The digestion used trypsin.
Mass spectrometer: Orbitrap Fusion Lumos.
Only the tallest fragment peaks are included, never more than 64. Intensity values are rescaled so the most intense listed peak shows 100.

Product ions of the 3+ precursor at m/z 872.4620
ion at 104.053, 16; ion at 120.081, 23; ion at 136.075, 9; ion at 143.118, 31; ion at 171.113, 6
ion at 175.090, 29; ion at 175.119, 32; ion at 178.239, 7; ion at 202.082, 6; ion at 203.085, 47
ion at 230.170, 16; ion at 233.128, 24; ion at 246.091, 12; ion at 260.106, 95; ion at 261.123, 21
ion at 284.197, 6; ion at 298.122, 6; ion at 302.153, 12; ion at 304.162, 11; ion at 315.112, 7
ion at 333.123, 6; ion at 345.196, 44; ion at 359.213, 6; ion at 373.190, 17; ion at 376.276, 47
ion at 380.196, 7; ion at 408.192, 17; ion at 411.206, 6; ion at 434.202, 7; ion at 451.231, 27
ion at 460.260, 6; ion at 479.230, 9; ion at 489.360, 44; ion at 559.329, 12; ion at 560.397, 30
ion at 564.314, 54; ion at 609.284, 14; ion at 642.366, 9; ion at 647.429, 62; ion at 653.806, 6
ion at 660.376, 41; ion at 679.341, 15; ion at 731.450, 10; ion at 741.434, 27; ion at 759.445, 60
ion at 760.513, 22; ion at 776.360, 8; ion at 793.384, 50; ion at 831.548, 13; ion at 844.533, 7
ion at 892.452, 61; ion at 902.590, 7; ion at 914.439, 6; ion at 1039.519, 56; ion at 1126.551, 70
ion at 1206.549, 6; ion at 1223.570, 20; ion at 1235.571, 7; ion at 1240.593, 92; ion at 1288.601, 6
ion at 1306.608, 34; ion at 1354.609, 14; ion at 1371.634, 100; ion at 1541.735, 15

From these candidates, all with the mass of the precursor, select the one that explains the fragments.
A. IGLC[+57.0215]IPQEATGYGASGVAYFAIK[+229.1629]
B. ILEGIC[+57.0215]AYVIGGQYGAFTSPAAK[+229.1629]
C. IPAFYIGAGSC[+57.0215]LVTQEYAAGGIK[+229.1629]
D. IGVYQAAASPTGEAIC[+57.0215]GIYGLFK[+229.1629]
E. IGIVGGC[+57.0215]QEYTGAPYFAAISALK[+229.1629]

Candidate E.

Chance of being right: 99%
Fragment matches:
imm(F) 120.081
imm(Y) 136.075
a2 143.118
b2 171.113
cleaved tag 230.170
b3 284.197
y1 376.276
int. PYF 408.192
int. APYF 479.230
y2 489.360
y3 560.397
y4 647.429
y5 760.513
y6 831.548
y7 902.590
b9 914.439
b12 1235.571
b13-H2O 1288.601
b13 1306.608